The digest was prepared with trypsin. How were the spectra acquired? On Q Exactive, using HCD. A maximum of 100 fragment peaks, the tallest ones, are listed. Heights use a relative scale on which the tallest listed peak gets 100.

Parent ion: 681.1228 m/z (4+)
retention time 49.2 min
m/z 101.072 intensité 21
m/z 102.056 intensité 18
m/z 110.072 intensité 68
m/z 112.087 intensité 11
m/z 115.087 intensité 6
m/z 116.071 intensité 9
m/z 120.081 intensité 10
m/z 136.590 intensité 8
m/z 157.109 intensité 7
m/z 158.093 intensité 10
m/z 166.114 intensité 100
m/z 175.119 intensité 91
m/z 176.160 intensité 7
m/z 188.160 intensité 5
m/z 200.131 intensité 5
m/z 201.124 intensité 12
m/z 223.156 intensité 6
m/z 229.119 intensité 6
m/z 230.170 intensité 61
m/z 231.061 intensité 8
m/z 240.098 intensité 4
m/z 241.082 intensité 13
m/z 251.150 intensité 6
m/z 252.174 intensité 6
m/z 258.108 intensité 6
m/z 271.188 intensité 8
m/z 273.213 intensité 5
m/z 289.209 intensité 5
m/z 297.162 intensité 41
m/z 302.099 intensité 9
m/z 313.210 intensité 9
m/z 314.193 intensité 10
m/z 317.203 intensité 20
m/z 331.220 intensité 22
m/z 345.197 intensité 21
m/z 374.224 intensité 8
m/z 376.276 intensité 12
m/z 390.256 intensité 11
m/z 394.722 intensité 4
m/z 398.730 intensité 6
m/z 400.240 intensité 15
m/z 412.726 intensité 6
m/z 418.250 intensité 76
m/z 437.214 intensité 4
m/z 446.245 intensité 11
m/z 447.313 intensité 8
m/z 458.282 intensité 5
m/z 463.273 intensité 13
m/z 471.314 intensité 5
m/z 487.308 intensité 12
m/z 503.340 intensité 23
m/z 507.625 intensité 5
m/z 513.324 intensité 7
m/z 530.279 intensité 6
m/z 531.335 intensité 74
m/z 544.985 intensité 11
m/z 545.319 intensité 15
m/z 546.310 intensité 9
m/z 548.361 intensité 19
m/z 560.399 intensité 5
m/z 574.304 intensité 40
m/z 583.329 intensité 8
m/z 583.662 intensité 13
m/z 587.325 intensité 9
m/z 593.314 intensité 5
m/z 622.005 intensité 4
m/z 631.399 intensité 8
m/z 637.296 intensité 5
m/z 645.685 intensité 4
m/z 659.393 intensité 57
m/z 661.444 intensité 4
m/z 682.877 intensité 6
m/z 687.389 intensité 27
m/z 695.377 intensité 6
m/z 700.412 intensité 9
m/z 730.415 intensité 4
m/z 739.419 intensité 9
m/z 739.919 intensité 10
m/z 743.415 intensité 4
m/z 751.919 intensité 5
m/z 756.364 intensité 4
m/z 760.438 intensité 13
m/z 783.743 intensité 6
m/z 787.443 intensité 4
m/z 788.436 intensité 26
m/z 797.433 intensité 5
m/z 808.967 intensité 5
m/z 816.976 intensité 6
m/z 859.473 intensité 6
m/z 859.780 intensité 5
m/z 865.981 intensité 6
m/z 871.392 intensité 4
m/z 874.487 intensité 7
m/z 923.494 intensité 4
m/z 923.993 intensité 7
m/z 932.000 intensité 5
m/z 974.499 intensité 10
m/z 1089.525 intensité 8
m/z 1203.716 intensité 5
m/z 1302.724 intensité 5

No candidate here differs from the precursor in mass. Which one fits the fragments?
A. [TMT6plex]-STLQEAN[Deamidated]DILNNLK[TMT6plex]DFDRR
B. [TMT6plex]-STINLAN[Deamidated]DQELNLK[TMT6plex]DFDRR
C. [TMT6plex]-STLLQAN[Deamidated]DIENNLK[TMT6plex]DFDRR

The answer is A.

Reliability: very strong, 98%
Fragment annotation: y1 at 175.119, y2 at 331.220, y2 2+ at 166.114, y3 at 446.245, y4 at 593.314, y4 2+ at 297.162, y10 2+ at 760.438, y11 2+ at 816.976, y11 3+ at 544.985, y12 2+ at 874.487, y12 3+ at 583.329, y13 2+ at 932.000, b1 at 317.203, b2 at 418.250, b3 at 531.335, b4 at 659.393, b5 at 788.436, b6 at 859.473, b7 at 974.499, b8 at 1089.525, y1-H2O at 157.109, y1-NH3 at 158.093, y2-H2O at 313.210, y2-NH3 at 314.193, y9-NH3 2+ at 695.377, y10-NH3 2+ at 751.919, y12-NH3 2+ at 865.981, y13-NH3 2+ at 923.494, b2-H2O at 400.240, b3-H2O at 513.324, a1 at 289.209, a2 at 390.256, a3 at 503.340, a4 at 631.399, internal-DI-CO at 201.124, internal-DI at 229.119, internal-N[Deamidated]D at 231.061, internal-QE-H2O at 240.098, internal-QE at 258.108, internal-AN[Deamidated]D at 302.099, imm(Q) at 101.072, imm(E) at 102.056, imm(R-NH3) at 112.087, imm(F) at 120.081, cleaved tag at 230.170, y11 3+ isotope at 545.319, y12 3+ isotope at 583.662, y13-NH3 2+ isotope at 923.993